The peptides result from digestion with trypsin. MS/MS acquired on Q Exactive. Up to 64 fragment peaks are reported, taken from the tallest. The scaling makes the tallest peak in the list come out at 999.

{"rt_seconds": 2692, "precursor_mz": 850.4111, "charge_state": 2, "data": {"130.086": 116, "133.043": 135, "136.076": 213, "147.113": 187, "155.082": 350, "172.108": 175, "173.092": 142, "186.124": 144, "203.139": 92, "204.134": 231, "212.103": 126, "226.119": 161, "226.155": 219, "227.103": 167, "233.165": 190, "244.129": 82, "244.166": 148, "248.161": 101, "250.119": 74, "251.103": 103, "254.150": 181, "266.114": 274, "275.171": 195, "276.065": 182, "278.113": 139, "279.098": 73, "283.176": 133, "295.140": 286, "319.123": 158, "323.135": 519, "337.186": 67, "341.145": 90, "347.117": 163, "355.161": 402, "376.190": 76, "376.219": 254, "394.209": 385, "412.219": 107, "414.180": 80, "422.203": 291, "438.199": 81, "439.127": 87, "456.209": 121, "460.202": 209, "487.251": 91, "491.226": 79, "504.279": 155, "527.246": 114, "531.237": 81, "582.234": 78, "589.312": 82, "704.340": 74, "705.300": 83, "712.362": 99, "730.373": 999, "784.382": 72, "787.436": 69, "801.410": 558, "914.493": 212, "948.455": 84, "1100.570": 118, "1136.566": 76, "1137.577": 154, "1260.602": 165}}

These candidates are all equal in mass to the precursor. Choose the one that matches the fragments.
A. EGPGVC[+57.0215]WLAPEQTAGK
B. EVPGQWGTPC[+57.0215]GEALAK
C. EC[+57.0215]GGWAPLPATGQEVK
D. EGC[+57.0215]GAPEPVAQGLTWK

Option A, EGPGVC[+57.0215]WLAPEQTAGK. Tally of matched b and y ions: 11 for A, 1 for B, 1 for C and 1 for D.

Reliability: confident
Fragment assignments:
- y7, 730.373
- y8, 801.410
- b4-H2O, 323.135
- internal PEQ, 355.161
- internal GP, 155.082
- b5-H2O, 422.203
- b3-H2O, 266.114
- y4, 376.219
- y2, 204.134
- y9, 914.493
- internal C[+57.0215]WL, 460.202
- y3, 275.171
- y1, 147.113
- internal PGV, 254.150
- internal PE, 227.103
- y11, 1260.602
- internal C[+57.0215]W, 347.117
- internal C[+57.0215]W-CO, 319.123
- y5, 504.279
- y2-H2O, 186.124
- internal TA, 173.092
- immonium C(cam), 133.043
- internal GPG, 212.103
- internal PEQT, 456.209
- y10, 1100.570
- y1-NH3, 130.086
- internal PEQTA, 527.246
- y7-H2O, 712.362
- y5-NH3, 487.251
- b4, 341.145
- internal C[+57.0215]WLA, 531.237
- internal PGVC[+57.0215], 414.180
- b6-H2O, 582.234
- y8-NH3, 784.382